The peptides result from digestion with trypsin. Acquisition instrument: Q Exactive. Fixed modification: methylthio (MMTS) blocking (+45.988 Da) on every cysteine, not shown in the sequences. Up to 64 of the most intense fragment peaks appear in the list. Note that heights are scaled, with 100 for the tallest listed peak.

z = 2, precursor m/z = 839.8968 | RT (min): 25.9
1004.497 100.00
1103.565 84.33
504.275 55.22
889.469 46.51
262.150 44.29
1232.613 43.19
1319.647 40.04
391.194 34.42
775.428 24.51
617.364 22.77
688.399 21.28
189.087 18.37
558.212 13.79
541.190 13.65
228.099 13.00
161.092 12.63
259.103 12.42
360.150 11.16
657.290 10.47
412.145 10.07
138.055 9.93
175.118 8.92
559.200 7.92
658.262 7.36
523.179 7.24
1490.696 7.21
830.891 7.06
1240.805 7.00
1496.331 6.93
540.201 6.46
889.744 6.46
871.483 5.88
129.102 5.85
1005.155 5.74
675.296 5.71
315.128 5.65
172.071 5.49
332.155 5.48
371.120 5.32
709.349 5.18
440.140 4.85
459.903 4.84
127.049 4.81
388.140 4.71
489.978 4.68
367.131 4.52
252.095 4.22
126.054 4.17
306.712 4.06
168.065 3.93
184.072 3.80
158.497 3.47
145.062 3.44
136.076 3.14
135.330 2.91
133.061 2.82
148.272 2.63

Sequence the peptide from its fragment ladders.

The precursor m/z of 839.8968 at charge 2+ translates to a neutral mass of 1677.779 Da.

Here is the y series, read from the C-terminus and starting from water plus a proton (19.018):
y1 175.118: +156.100 = R
y2 262.150: +87.032 = S
y3 391.194: +129.044 = E
y4 504.275: +113.081 = L/I
y5 617.364: +113.089 = L/I
y6 688.399: +71.035 = A
y7 775.428: +87.029 = S
y8 889.469: +114.041 = N
y9 1004.497: +115.028 = D
y10 1103.565: +99.068 = V
y11 1232.613: +129.048 = E
y12 1319.647: +87.034 = S
y14 1490.696: +171.049 = a gap, perhaps G + N
MH+ exceeds the last y ion by 188.09, corresponding to a gap, perhaps S + T

b-ion ladder, read starting at the N-terminus, from a single proton (1.007):
b2 189.087: +188.080 = a gap, perhaps G + M, or S + T
b4 360.150: +171.063 = a gap, perhaps G + N
b? 675.296: +315.146 = residues not identified by this step

The steps fix (188.080 Da)(171.063 Da)SEVDNSALLESR, where a mass stands for residues that they leave open. Mass does not tell L from I, so L stands for either.

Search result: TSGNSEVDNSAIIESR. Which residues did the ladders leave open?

188.080 Da is TS, whose residues add up to 188.080.
171.063 Da is GN, whose residues add up to 171.064.
The peptide's calculated mass is 1677.781 Da.

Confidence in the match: firm, 99%
Peaks accounted for:
  175.12 y1 +R
  262.15 y2 +S
  391.19 y3 +E
  504.28 y4 +I
  617.36 y5 +I
  688.40 y6 +A
  775.43 y7 +S
  889.47 y8 +N
  1004.50 y9 +D
  1103.57 y10 +V
  1232.61 y11 +E
  1319.65 y12 +S
  1490.70 y14 +GN
  189.09 b2 +TS
  360.15 b4 +GN
  675.30 b7 +SEV
  228.10 b3-H2O
  558.21 b6-H2O
  559.20 b6-NH3
  657.29 b7-H2O
  658.26 b7-NH3
  161.09 a2
  332.16 a4
  830.89 p-H2O 2+
  127.05 internal SG-H2O
  145.06 internal SG
  172.07 internal GN
  259.10 internal SGN